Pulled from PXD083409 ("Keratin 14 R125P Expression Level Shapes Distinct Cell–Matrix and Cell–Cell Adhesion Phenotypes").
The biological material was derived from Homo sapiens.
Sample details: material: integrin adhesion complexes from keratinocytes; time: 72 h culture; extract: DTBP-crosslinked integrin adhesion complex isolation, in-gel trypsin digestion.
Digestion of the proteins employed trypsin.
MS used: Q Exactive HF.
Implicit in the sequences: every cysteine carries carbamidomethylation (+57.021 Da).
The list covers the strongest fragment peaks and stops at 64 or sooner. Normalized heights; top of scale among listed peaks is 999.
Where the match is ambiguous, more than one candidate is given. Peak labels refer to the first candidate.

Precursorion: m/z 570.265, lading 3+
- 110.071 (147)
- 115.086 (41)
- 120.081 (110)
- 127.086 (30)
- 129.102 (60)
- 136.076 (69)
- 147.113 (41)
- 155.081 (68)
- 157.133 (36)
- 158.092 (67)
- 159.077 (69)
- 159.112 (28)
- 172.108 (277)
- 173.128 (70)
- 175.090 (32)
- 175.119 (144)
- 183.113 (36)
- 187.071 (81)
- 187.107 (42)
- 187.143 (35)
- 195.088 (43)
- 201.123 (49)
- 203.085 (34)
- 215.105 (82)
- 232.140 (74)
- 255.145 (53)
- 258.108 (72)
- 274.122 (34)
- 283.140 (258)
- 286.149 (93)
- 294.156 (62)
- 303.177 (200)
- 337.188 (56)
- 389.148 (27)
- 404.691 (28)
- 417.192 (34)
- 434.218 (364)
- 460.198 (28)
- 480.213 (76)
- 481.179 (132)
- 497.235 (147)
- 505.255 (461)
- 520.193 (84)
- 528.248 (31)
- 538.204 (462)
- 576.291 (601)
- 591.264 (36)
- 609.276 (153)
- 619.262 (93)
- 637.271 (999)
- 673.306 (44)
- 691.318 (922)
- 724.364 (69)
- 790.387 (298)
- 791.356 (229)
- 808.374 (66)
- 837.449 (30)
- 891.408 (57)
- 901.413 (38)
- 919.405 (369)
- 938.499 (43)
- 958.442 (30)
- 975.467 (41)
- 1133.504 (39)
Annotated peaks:
175.119,y1
232.140,y2
303.177,y3
434.218,y4
505.255,y5
576.291,y6
691.318,y7
790.387,y8
975.467,y10
481.179,b3
538.204,b4
637.271,b5
919.405,b8
1133.504,b10
158.092,y1-NH3
286.149,y3-NH3
417.192,y4-NH3
673.306,y7-H2O
958.442,y10-NH3
528.248,y11-NH3++
520.193,b4-H2O
619.262,b5-H2O
609.276,a5
891.408,a8
127.086,int. PG-CO
155.081,int. PG
159.077,int. DA-CO
175.090,int. AM-CO
187.071,int. DA
187.107,int. VD-CO
195.088,int. HG
203.085,int. AM
215.105,int. VD
258.108,int. DAA
274.122,int. AAM
283.140,int. PGQ
294.156,int. HGV
389.148,int. DAAM
497.235,int. PGQVD
110.071,immonium H
Best hit: [Acetyl]-DWHGVPGQVDAAMAGR (confidence 90%)
Theoretical neutral mass: 1707.7787 Da | Matched intensity: 81% | Bonds covered: 12 of 15 | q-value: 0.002 | Protein match: Vitronectin (VTN, P04004) | Measured neutral mass: 1707.773 Da